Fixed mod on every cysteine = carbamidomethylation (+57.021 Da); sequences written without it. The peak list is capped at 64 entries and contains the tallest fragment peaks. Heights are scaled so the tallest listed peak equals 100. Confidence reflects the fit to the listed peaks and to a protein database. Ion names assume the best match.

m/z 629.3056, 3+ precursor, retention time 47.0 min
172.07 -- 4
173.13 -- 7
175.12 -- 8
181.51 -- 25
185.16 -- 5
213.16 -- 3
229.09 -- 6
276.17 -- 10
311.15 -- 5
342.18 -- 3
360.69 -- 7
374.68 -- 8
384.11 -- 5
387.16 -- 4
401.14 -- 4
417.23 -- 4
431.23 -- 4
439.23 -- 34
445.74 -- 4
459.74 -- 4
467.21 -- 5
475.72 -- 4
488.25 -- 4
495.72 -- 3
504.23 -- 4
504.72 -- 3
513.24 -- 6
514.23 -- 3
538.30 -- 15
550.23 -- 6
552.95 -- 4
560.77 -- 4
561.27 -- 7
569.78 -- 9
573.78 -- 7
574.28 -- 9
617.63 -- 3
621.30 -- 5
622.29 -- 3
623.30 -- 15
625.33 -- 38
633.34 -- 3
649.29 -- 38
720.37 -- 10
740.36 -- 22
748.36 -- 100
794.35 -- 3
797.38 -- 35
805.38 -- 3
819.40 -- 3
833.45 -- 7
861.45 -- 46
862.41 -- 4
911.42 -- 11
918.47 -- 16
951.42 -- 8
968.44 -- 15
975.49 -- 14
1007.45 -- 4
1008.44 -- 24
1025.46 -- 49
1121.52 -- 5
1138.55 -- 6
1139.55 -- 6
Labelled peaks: y_1 +R 175.12, y_2 +T 276.17, y_3 +Y 439.23, y_4 +V 538.30, y_5 +S 625.33, y_6 +D 740.36, y_7 +G 797.38, y_8 +N 911.42, y_9 +G 968.44, y_10 +G 1025.46, y_10^2+ 513.24, y_11 +I 1138.55, y_11^2+ 569.78, b_3 +DDR 387.16, b_4 +Y 550.23, b_5 +V 649.29, b_6 +V 748.36, b_6^2+ 374.68, b_7 +I 861.45, b_7^2+ 431.23, b_8 +G 918.47, b_8^2+ 459.74, b_9 +G 975.49, b_9^2+ 488.25, b_11^2+ +NG 573.78, y_9-NH3 951.42, y_9-H2O^2+ 475.72, y_10-H2O 1007.45, y_10-NH3 1008.44, y_10-H2O^2+ 504.23, y_10-NH3^2+ 504.72, y_11-NH3 1121.52, y_11-H2O^2+ 560.77, y_11-NH3^2+ 561.27, b_12-H2O^2+ 622.29, a_5 621.30, a_6 720.37, a_7 833.45, precursor-H2O^3+ 623.30, int GN 172.07, int VI-CO 185.16, int VI 213.16, int GGN 229.09, int IGGN 342.18, b_11^2+ 13C 574.28, y_11 13C 1139.55
Assignment: DDRYVVIGGNGDSVYTR (99%)
Modified residues: none | Mass error: -0.9 ppm | Bond coverage: 14 of 16 | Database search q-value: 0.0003 | From protein: Uncharacterized protein (CHLRE_08g377150v5, A0A2K3DHT0) | Position in protein: 300-316

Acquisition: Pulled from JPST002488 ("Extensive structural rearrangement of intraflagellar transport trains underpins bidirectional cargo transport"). Derived from Chlamydomonas reinhardtii. Sample details: strain: CC-4422 (dhc1b-3, mt+); genotype: dhc1b-3 temperature-sensitive dynein-2 heavy chain mutant; material: cilia; treatment: 34 °C for 10 hours, in situ DSSO cross-linking; medium: Tris-acetate-phosphate (TAP); extract: DSSO cross-linked peptides, size exclusion chromatography fraction; fraction: SEC B12. Protease used: trypsin. The measurements were made on Orbitrap Eclipse.